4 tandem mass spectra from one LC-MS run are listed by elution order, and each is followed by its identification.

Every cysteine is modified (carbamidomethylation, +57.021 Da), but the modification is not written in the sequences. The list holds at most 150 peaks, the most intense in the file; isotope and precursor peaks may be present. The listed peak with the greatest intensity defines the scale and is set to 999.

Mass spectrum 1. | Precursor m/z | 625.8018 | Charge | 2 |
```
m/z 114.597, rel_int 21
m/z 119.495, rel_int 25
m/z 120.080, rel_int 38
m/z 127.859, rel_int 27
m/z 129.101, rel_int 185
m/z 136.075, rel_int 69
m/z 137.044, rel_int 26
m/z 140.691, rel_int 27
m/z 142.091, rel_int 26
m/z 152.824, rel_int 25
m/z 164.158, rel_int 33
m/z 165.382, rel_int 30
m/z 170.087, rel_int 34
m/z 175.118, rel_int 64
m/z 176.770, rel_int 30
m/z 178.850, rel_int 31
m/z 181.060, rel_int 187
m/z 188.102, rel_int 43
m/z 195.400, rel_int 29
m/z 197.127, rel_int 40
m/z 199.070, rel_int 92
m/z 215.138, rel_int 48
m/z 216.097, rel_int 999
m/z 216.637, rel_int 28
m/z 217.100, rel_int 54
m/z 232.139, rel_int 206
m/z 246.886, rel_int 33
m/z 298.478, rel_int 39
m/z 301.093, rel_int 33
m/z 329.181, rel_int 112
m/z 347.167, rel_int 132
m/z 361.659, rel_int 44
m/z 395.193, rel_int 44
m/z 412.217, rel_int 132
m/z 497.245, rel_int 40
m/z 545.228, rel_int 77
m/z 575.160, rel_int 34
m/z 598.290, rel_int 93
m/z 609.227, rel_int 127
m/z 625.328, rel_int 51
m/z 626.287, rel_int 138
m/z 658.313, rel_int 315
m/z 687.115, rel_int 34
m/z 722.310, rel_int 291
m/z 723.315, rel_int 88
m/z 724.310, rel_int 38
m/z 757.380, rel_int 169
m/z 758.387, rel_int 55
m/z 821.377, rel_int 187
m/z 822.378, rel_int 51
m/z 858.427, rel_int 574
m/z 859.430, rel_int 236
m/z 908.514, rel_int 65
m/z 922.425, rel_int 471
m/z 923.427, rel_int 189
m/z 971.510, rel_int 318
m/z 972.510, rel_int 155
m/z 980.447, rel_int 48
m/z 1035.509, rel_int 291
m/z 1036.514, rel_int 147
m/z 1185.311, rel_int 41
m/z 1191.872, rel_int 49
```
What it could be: {"SQITVIM(ox)DDGR": 0.99}
Peak assignments: b2 at 216.097, y8-CH4SO at 858.427, y8 at 922.425, y9-CH4SO at 971.510, y6-CH4SO at 658.313, y9 at 1035.509, y6 at 722.310, y8-CH4SO M+1 at 859.430, y2 at 232.139, y8 M+1 at 923.427, y7 at 821.377, y7-CH4SO at 757.380, y9-CH4SO M+1 at 972.510, y9 M+1 at 1036.514, y3 at 347.167, b4-H2O at 412.217, y5 at 609.227, b3 at 329.181, b2-NH3 at 199.070, y6 M+1 at 723.315, y5-CH4SO at 545.228, y1 at 175.118, y7-CH4SO M+1 at 758.387, b2 M+1 at 217.100, y7 M+1 at 822.378, IT internal at 215.138, y6++ at 361.659, a2 at 188.102, IT-H2O internal at 197.127

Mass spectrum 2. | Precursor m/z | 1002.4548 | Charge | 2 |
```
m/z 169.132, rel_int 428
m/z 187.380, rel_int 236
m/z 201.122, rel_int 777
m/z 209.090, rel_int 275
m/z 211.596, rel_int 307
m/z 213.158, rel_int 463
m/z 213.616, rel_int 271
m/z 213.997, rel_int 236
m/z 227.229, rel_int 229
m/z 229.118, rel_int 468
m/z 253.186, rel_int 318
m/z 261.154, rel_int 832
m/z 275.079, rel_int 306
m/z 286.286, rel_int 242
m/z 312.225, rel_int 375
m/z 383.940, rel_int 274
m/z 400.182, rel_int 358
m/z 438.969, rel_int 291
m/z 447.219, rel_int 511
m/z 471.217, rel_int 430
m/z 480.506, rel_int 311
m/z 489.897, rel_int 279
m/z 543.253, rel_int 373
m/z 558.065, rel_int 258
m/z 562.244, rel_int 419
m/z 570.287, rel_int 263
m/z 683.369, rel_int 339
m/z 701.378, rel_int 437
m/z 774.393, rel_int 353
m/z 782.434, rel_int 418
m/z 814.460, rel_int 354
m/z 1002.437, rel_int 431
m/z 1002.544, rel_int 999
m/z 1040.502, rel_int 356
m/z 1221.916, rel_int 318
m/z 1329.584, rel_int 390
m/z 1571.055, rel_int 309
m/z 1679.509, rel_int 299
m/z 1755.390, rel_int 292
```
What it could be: {"DLNCGQYLHEVIDADNK": 0.90}
Peak assignments: y2 at 261.154, a2 at 201.122, y4 at 447.219, b2 at 229.118, y5 at 562.244, b11 at 1329.584, YLHE internal at 543.253, y9 at 1040.502, y7 at 774.393

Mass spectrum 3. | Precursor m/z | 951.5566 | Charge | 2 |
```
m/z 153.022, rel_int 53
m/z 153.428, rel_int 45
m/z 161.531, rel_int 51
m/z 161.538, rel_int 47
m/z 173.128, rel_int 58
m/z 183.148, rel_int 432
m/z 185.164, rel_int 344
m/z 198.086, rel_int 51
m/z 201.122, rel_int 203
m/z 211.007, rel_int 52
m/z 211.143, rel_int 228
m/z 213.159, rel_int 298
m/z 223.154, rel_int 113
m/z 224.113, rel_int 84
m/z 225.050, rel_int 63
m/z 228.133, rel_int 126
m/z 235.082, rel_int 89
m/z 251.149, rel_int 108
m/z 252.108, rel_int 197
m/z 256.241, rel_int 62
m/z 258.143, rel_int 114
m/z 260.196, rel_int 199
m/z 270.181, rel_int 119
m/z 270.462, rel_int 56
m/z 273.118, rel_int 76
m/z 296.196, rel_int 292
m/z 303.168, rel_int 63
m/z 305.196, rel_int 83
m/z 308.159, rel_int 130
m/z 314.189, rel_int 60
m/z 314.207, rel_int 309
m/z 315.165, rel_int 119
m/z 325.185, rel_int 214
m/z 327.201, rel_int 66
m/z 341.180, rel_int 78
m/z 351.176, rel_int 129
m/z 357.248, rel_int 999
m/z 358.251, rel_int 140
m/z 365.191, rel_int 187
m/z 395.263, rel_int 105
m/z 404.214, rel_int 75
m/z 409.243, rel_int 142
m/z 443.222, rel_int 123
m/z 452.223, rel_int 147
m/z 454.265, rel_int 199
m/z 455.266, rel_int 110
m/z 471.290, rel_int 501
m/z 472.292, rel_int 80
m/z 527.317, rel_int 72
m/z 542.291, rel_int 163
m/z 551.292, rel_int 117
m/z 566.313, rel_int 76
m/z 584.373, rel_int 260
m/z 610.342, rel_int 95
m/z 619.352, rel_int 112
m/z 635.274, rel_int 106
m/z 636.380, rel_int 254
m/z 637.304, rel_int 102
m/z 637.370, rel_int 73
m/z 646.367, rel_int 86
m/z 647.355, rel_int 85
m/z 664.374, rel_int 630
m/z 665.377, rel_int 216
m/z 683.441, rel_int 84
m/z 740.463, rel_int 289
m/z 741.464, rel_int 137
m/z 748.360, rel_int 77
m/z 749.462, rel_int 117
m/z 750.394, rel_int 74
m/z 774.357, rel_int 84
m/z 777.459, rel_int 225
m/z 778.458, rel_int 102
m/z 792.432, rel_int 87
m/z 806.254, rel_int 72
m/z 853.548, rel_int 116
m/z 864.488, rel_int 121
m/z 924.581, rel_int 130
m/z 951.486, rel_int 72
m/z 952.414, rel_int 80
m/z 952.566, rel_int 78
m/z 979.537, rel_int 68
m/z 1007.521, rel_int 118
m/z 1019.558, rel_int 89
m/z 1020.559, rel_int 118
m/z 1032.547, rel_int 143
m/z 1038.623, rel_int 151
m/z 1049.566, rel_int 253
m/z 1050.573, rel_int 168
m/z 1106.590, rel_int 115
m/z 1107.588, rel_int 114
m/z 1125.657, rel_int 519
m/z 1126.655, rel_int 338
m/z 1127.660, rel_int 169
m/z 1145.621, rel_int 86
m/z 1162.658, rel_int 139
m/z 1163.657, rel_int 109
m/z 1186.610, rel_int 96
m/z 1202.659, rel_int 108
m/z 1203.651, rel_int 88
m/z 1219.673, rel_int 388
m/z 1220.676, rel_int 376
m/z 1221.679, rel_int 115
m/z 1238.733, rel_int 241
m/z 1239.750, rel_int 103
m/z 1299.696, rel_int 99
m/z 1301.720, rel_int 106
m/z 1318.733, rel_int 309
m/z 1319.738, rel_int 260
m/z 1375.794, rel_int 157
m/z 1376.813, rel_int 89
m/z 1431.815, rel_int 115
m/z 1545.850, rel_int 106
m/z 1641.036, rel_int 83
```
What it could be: {"IVTVNHISNALGVINPIK": 0.99}
Peak assignments: y3 at 357.248, b6 at 664.374, y11 at 1125.657, y4 at 471.290, PI-CO internal at 183.148, b12 at 1219.673, b12 M+1 at 1220.676, a2 at 185.164, y11 M+1 at 1126.655, b3 at 314.207, b13 at 1318.733, b2 at 213.159, b3-H2O at 296.196, y7 at 740.463, b13 M+1 at 1319.738, y5 at 584.373, a6 at 636.380, b10 at 1049.566, y12 at 1238.733, PI internal at 211.143, b7 at 777.459, b6 M+1 at 665.377, INP internal at 325.185, VT internal at 201.122, y2 at 260.196, y4-NH3 at 454.265, NH internal at 252.108, NHI internal at 365.191, y11 M+2 at 1127.660, b10 M+1 at 1050.573, y13 at 1375.794, y10 at 1038.623, TVNH internal at 452.223, b10-NH3 at 1032.547, y3 M+1 at 358.251, b11 at 1162.658, y7 M+1 at 741.464, y9 at 924.581, VNH internal at 351.176, IN internal at 228.133, b8 at 864.488, LGV internal at 270.181, TVN internal at 315.165, a7 at 749.462, y8 at 853.548, b12 M+2 at 1221.679, b14 at 1431.815, HI-CO internal at 223.154, y4-NH3 M+1 at 455.266, b11 M+1 at 1163.657, HI internal at 251.149, b12-NH3 at 1202.659, b13-NH3 at 1301.720, b15 at 1545.850, b4-H2O at 395.263, b7 M+1 at 778.458, b12++ at 610.342, b11-NH3 at 1145.621, b6-H2O at 646.367, b6-NH3 at 647.355, NH-CO internal at 224.113, y6 at 683.441, y4 M+1 at 472.292, SNA internal at 273.118, b5 at 527.317, VIN internal at 327.201, VT-CO internal at 173.128

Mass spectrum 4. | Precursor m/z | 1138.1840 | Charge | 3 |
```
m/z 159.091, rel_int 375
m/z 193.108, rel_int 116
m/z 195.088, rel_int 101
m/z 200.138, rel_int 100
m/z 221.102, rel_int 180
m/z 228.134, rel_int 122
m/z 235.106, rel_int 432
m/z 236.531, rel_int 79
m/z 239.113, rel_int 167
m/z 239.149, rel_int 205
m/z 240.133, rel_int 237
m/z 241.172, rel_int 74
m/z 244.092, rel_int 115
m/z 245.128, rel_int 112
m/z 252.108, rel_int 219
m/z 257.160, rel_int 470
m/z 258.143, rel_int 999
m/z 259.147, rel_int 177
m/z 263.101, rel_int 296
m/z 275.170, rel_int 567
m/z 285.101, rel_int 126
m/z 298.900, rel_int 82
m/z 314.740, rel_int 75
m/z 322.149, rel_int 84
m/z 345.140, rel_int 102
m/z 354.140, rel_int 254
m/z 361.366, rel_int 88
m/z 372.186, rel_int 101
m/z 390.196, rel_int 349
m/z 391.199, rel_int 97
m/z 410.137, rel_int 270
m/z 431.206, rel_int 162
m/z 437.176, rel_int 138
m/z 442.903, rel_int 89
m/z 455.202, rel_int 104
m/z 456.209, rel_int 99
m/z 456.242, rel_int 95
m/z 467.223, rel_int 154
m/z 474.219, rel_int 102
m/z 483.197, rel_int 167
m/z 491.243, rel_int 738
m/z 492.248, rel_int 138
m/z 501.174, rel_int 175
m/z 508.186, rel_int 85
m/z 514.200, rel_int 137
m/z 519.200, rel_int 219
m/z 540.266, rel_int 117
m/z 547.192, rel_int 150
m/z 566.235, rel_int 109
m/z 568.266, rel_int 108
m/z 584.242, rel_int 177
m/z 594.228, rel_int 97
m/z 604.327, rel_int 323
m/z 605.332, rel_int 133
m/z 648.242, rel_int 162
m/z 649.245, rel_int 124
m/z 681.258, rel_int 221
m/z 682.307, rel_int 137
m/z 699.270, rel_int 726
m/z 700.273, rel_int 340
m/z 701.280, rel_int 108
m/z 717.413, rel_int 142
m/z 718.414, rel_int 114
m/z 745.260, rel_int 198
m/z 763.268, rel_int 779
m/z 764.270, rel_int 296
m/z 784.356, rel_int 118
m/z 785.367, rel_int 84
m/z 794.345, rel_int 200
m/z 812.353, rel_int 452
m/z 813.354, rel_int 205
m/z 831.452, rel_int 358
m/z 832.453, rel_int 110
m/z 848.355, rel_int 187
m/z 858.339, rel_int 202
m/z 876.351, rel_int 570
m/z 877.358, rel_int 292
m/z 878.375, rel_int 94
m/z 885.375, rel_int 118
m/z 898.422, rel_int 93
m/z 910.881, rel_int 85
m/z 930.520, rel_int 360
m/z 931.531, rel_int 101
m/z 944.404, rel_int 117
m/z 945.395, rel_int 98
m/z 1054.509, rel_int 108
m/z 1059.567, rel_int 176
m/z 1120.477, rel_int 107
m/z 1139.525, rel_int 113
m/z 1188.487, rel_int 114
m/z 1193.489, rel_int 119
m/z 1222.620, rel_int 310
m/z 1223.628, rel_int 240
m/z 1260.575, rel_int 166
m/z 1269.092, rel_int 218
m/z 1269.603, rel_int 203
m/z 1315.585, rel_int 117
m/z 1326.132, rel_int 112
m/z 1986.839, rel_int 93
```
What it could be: {"DFM(ox)HTDIPFWHNFDNEKYEVNLLTDQK": 0.99}
Peak assignments: y2-NH3 at 258.143, b6 at 763.268, y4 at 491.243, b6-CH4SO at 699.270, b7 at 876.351, y2 at 275.170, y2-H2O at 257.160, b7-CH4SO at 812.353, a2 at 235.106, imm W at 159.091, y8 at 930.520, y7 at 831.452, y3 at 390.196, b6-CH4SO M+1 at 700.273, y5 at 604.327, y10 at 1222.620, b2 at 263.101, b6 M+1 at 764.270, b7 M+1 at 877.358, b3 at 410.137, HTD internal at 354.140, y10 M+1 at 1223.628, a4 at 519.200, HN internal at 252.108, y20++ at 1269.092, b7-CH4SO M+1 at 813.354, y20++ M+1 at 1269.603, b7-H2O at 858.339, b6-H2O at 745.260, a7 at 848.355, HT-H2O internal at 221.102, b5-CH4SO at 584.242, y2-NH3 M+1 at 259.147, y9 at 1059.567, M(ox)HTD internal at 501.174, b4-CH4SO at 483.197, HT internal at 239.113, PFW internal at 431.206, b5 at 648.242, HTDI internal at 467.223, b4 at 547.192, y6 at 717.413, y4 M+1 at 492.248, HNFD internal at 514.200, PFWHN internal at 682.307, y5 M+1 at 605.332, M(ox)H internal at 285.101, b5 M+1 at 649.245, NL internal at 228.134, NE internal at 244.092, y6 M+1 at 718.414, PF internal at 245.128, y7 M+1 at 832.453, PFWH internal at 568.266, b6-CH4SO M+2 at 701.280, b9 at 1120.477, y4-NH3 at 474.219, TDQ internal at 345.140, y3-H2O at 372.186, y8 M+1 at 931.531, NL-CO internal at 200.138, y3 M+1 at 391.199, EVNL internal at 456.242

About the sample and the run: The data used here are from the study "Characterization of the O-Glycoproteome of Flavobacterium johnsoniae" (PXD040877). The biological material was derived from Flavobacterium johnsoniae UW101. Recorded for this sample: strain: UW101; material: soluble fraction; extract: SDS-PAGE gel bands, trypsin digest. The protease here was trypsin. MS used: Orbitrap Fusion Lumos.